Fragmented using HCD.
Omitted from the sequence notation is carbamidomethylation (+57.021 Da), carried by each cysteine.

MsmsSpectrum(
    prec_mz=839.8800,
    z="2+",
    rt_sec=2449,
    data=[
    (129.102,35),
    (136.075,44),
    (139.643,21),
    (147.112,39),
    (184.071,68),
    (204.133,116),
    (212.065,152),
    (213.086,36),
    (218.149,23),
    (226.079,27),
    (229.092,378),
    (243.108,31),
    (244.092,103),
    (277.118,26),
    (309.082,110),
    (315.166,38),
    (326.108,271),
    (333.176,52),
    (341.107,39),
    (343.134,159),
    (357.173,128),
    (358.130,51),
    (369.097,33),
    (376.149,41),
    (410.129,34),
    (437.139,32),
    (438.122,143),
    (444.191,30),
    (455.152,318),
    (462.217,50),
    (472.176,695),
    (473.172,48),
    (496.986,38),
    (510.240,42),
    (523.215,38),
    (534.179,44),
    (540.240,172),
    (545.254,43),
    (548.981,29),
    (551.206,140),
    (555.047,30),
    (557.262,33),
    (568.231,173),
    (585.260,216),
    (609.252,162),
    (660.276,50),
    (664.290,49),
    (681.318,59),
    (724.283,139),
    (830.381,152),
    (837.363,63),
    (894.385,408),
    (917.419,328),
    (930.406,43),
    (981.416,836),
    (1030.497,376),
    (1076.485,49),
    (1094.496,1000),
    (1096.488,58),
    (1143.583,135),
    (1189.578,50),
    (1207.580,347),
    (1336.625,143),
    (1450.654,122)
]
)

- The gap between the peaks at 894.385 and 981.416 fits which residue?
  The separation is 87.031, consistent with serine (S) at residue mass 87.032.

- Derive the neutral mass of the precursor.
  The m/z less the proton mass (1.00728), all multiplied by 2, is 1677.745 Da.

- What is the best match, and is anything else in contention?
  NNNEILSGLDM(ox)EEGK (confident)

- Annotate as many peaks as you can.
  147.11  y(1)+
204.13  y(2)+
333.18  y(3)+
462.22  y(4)+
609.25  y(5)+
724.28  y(6)+
837.36  y(7)+
894.39  y(8)+
981.42  y(9)+
1094.50  y(10)+
1207.58  y(11)+
1336.63  y(12)+
1450.65  y(13)+
229.09  b(2)+
343.13  b(3)+
472.18  b(4)+
585.26  b(5)+
129.10  y(1)-H2O+
315.17  y(3)-H2O+
545.25  y(5)-CH4SO+
660.28  y(6)-CH4SO+
830.38  y(8)-CH4SO+
917.42  y(9)-CH4SO+
1030.50  y(10)-CH4SO+
1076.49  y(10)-H2O+
1143.58  y(11)-CH4SO+
1189.58  y(11)-H2O+
212.07  b(2)-NH3+
326.11  b(3)-NH3+
455.15  b(4)-NH3+
568.23  b(5)-NH3+
681.32  b(6)-NH3+
557.26  a(5)+
226.08  NE-H2O internal
244.09  NE internal
357.17  NEI internal
376.15  LDM(ox) internal

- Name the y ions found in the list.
  y1, y2, y3, y4, y5, y6, y7, y8, y9, y10, y11, y12 and y13.

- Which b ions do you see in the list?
  b2, b3, b4 and b5.